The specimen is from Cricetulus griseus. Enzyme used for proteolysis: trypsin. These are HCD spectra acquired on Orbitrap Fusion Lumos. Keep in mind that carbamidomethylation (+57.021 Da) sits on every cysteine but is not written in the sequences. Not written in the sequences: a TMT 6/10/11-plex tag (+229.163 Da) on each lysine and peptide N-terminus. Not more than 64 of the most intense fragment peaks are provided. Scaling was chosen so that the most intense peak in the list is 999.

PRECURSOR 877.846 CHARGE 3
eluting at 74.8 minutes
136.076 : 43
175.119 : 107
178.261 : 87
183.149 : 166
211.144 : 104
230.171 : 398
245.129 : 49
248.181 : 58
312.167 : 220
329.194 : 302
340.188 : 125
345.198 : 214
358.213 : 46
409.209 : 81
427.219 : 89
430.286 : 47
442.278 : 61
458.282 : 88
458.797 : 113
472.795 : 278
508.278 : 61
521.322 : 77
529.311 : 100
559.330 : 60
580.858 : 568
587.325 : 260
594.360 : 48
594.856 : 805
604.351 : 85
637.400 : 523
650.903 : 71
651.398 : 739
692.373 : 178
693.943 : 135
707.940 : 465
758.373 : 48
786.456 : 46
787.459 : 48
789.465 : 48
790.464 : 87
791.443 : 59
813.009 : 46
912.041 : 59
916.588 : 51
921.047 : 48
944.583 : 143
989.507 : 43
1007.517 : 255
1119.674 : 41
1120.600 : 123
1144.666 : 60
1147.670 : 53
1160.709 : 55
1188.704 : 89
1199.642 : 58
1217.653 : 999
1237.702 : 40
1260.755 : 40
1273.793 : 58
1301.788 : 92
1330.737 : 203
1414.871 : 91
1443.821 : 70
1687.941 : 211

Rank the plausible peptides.
DLEKPFLLPIESVYSIPGR
Certainty: high, 99%

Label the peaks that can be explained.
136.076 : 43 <immonium Y>
175.119 : 107 <y1+>
178.261 : 87 <?>
183.149 : 166 <int LP-CO>
211.144 : 104 <int LP>
230.171 : 398 <cleaved tag>
245.129 : 49 <int PF>
248.181 : 58 <?>
312.167 : 220 <y3-NH3+>
329.194 : 302 <y3+>
340.188 : 125 <int PIE>
345.198 : 214 <b1+>
358.213 : 46 <int PFL>
409.209 : 81 <?>
427.219 : 89 <int PIES>
430.286 : 47 <a2+>
442.278 : 61 <y4+>
458.282 : 88 <b2+>
458.797 : 113 <?>
472.795 : 278 <b4++>
508.278 : 61 <?>
521.322 : 77 <b5++>
529.311 : 100 <y5+>
559.330 : 60 <a3+>
580.858 : 568 <?>
587.325 : 260 <b3+>
594.360 : 48 <?>
594.856 : 805 <b6++>
604.351 : 85 <?>
637.400 : 523 <?>
650.903 : 71 <?>
651.398 : 739 <b7++>
692.373 : 178 <y6+>
693.943 : 135 <?>
707.940 : 465 <b8++>
758.373 : 48 <?>
786.456 : 46 <?>
787.459 : 48 <?>
789.465 : 48 <?>
790.464 : 87 <?>
791.443 : 59 <y7+>
813.009 : 46 <b10++>
912.041 : 59 <b12-H2O++>
916.588 : 51 <a4+>
921.047 : 48 <b12++>
944.583 : 143 <b4+>
989.507 : 43 <y9-H2O+>
1007.517 : 255 <y9+>
1119.674 : 41 <?>
1120.600 : 123 <y10+>
1144.666 : 60 <?>
1147.670 : 53 <?>
1160.709 : 55 <a6+>
1188.704 : 89 <b6+>
1199.642 : 58 <y11-H2O+>
1217.653 : 999 <y11+>
1237.702 : 40 <?>
1260.755 : 40 <?>
1273.793 : 58 <a7+>
1301.788 : 92 <b7+>
1330.737 : 203 <y12+>
1414.871 : 91 <b8+>
1443.821 : 70 <y13+>
1687.941 : 211 <y15+>